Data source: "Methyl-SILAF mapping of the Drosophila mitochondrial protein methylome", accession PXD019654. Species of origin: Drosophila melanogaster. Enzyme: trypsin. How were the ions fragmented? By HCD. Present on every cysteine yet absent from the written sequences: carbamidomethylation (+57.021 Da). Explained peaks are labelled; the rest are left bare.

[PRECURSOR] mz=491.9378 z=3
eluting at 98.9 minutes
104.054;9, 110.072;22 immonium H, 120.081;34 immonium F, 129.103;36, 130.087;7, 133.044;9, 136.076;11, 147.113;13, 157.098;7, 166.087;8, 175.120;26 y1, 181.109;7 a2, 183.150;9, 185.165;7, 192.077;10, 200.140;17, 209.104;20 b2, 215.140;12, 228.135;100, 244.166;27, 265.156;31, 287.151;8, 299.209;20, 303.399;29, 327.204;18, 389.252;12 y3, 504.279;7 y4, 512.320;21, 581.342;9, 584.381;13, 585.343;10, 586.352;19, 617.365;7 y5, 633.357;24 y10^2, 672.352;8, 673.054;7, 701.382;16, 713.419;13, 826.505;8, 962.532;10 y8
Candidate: AHFRPTFLDTLR
Assignment confidence: 0.99
Mods: none; Monoisotopic mass: 1472.7888 Da; Share of listed intensity explained: 25%; Backbone bonds with an ion: 6 of 11; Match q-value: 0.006; Precursor neutral mass: 1472.792 Da